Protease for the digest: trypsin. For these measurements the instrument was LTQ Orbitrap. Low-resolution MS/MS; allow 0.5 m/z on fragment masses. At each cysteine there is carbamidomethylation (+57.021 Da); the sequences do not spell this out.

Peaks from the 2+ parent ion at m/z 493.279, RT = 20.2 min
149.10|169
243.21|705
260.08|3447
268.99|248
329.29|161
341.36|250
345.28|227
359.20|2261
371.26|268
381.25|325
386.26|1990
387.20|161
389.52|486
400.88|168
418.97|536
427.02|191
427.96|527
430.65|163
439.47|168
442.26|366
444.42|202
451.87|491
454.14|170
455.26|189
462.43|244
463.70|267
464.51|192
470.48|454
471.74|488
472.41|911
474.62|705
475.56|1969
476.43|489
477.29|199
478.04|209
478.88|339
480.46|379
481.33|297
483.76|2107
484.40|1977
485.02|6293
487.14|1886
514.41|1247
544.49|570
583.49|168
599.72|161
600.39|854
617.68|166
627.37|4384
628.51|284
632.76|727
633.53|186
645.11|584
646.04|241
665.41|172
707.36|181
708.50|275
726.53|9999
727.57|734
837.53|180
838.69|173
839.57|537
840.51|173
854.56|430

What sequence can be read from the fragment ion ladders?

The precursor, m/z 493.279 with charge state 2+, has neutral mass 984.543 Da.

y series (read from the C-terminus; start 19.018, water plus a proton):
y? 386.26: +367.24 = an unassigned stretch
y? 514.41: +128.15 = K/Q
y? 627.37: +112.96 = L/I
y? 726.53: +99.16 = V
y? 854.56: +128.03 = K/Q
Step from the last y ion to MH+: 130.99 = M

b series read N-terminus first; origin at a proton (1.007):
b2 260.08: +259.07 = a gap consistent with C(+57.02) + V, or K/Q + M
b3 359.20: +99.12 = V
b4 472.41: +113.21 = L/I
b5 600.39: +127.98 = K/Q
b? 839.57: +239.18 = an unassigned stretch
Gap between the last b ion and the whole peptide (MH+, less water): 127.97 = K/Q

Partial sequence: M(K/Q)VL(K/Q)[gap 239.18](K/Q). Mass does not tell L from I, so L stands for either.

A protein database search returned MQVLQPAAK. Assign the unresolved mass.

239.18 Da is PAA, whose residues add up to 239.127.
Peptide mass: 984.543 Da (calculated).

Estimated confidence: 99%
Assignments: [(243.21, "b2-NH3"), (260.08, "b2"), (341.36, "b3-H2O"), (359.20, "b3"), (386.26, "y4"), (387.20, "y4 isotope"), (427.96, "y8^2+"), (472.41, "b4"), (484.40, "parent-H2O^2+"), (514.41, "y5"), (600.39, "b5"), (627.37, "y6"), (628.51, "y6 isotope"), (708.50, "y7-H2O"), (726.53, "y7"), (727.57, "y7 isotope"), (839.57, "b8"), (840.51, "b8 isotope"), (854.56, "y8")]